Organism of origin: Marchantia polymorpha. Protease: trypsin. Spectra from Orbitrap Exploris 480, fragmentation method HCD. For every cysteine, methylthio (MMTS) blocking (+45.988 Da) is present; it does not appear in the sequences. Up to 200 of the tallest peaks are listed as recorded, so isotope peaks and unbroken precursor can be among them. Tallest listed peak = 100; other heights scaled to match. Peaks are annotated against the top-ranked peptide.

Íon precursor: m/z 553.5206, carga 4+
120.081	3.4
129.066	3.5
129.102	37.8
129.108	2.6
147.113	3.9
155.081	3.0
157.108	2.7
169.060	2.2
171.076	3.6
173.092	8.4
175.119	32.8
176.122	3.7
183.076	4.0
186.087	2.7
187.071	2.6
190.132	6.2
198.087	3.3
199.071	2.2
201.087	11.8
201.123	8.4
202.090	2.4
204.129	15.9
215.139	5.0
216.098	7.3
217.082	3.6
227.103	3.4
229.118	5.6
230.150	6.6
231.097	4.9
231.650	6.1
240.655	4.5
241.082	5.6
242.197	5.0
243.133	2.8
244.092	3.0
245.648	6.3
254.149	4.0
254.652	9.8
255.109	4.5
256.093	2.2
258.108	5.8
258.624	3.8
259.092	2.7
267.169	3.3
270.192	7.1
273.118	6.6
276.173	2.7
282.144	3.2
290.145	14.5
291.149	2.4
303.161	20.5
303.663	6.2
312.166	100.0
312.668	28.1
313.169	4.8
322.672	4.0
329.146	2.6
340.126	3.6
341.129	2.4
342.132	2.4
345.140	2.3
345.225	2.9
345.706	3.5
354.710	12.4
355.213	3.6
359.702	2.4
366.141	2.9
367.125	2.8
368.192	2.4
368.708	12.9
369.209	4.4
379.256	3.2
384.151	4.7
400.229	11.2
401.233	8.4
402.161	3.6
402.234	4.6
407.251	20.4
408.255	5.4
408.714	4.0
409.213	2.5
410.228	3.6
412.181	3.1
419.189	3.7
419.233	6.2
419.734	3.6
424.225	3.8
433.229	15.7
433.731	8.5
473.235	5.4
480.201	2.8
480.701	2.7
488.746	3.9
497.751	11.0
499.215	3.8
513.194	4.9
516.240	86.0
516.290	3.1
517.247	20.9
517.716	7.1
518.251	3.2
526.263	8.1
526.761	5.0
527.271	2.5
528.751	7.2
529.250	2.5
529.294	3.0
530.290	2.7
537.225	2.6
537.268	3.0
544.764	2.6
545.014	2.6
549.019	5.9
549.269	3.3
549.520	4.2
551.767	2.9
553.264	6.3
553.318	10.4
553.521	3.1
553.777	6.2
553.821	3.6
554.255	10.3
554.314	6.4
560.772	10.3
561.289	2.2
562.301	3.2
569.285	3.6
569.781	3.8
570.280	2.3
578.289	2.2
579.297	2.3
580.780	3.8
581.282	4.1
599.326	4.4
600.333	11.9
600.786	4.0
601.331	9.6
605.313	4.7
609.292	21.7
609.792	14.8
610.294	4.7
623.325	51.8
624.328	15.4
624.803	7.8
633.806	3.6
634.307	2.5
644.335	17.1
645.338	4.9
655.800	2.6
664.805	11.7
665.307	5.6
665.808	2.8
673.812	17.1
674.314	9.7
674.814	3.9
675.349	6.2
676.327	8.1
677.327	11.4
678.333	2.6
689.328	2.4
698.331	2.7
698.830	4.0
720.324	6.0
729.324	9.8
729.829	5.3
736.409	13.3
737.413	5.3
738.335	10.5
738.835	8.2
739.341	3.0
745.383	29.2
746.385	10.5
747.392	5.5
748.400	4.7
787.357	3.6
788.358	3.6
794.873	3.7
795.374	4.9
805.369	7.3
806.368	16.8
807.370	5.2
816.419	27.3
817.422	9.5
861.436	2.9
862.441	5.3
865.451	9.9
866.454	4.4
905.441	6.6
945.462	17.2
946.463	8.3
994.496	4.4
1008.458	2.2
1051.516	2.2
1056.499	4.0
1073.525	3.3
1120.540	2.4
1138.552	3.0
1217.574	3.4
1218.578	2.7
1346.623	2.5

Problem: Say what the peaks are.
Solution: 175.12 [y1], 290.15 [y2], 419.19 [y3], 516.24 [y4], 258.62 [y4++], 644.34 [y5], 322.67 [y5++], 745.38 [y6], 816.42 [y7], 408.71 [y7++], 945.46 [y8], 473.24 [y8++], 1073.53 [y9], 537.27 [y9++], 580.78 [y10++], 1217.57 [y11], 609.29 [y11++], 1346.62 [y12], 673.81 [y12++], 738.34 [y13++], 794.87 [y14++], 270.19 [b2], 407.25 [b3], 204.13 [b3++], 254.65 [b4++], 623.33 [b5], 312.17 [b5++], 736.41 [b6], 368.71 [b6++], 865.45 [b7], 433.23 [b7++], 994.50 [b8], 497.75 [b8++], 1051.52 [b9], 526.26 [b9++], 1138.55 [b10], 569.78 [b10++], 633.81 [b11++], 698.33 [b12++], 157.11 [y1-H2O], 273.12 [y2-NH3], 402.16 [y3-NH3], 499.22 [y4-NH3], 1056.50 [y9-NH3], 528.75 [y9-NH3++], 664.81 [y12-H2O++], 729.32 [y13-H2O++], 245.65 [b4-H2O++], 605.31 [b5-H2O], 303.16 [b5-H2O++], 359.70 [b6-H2O++], 424.23 [b7-H2O++], 488.75 [b8-H2O++], 1120.54 [b10-H2O], 560.77 [b10-H2O++], 624.80 [b11-H2O++], 689.33 [b12-H2O++], 242.20 [a2], 379.26 [a3], 549.02 [precursor-H2O++++], 549.27 [precursor-NH3++++], 553.52 [precursor++++], 155.08 [int. AT-H2O], 169.06 [int. EG-H2O], 173.09 [int. AT], 183.08 [int. EA-H2O], 187.07 [int. EG], 198.09 [int. SQ-H2O], 199.07 [int. TD-H2O], 201.09 [int. EA], 201.12 [int. DL-CO], 215.14 [int. LE-CO], 216.10 [int. SQ], 217.08 [int. TD], 227.10 [int. PE], 229.12 [int. DL], 230.15 [int. TK], 231.10 [int. EE-CO], 241.08 [int. EE-H2O], 243.13 [int. LE], 258.11 [int. QE], 259.09 [int. EE], 329.15 [int. QEA], 342.13 [int. PED], 345.14 [int. SQE], 176.12 [y1 isotope], 202.09 [int. EA isotope], 291.15 [y2 isotope], 303.66 [b5-H2O++ isotope], 312.67 [b5++ isotope], 313.17 [b5++ 2nd isotope], 369.21 [b6++ isotope], 408.26 [b3 isotope], 409.21 [y7++ isotope], 433.73 [b7++ isotope], 517.25 [y4 isotope], 518.25 [y4 2nd isotope], 526.76 [b9++ isotope], 529.25 [y9-NH3++ isotope], 549.52 [precursor-NH3++++ isotope], 570.28 [b10++ isotope], 581.28 [y10++ isotope], 609.79 [y11++ isotope], 610.29 [y11++ 2nd isotope], 624.33 [b5 isotope], 634.31 [b11++ isotope], 645.34 [y5 isotope], 665.31 [y12-H2O++ isotope], 665.81 [y12-H2O++ 2nd isotope], 674.31 [y12++ isotope], 674.81 [y12++ 2nd isotope], 698.83 [b12++ isotope], 729.83 [y13-H2O++ isotope], 737.41 [b6 isotope], 738.84 [y13++ isotope], 739.34 [y13++ 2nd isotope], 746.39 [y6 isotope], 747.39 [y6 2nd isotope], 748.40 [y6 3rd isotope], 795.37 [y14++ isotope], 817.42 [y7 isotope], 866.45 [b7 isotope], 946.46 [y8 isotope], 1218.58 [y11 isotope]

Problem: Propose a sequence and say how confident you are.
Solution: RIHTDLEEGSQEATKPEDR
Certainty: very strong
Runners-up: none close

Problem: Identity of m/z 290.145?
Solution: The identity of the m/z 290.145 peak is y2: the last 2 residues (DR), charge 1+.

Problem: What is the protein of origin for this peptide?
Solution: STAS domain-containing protein (AXG93_3791s1000, A0A176WQT0), residues 21 to 39.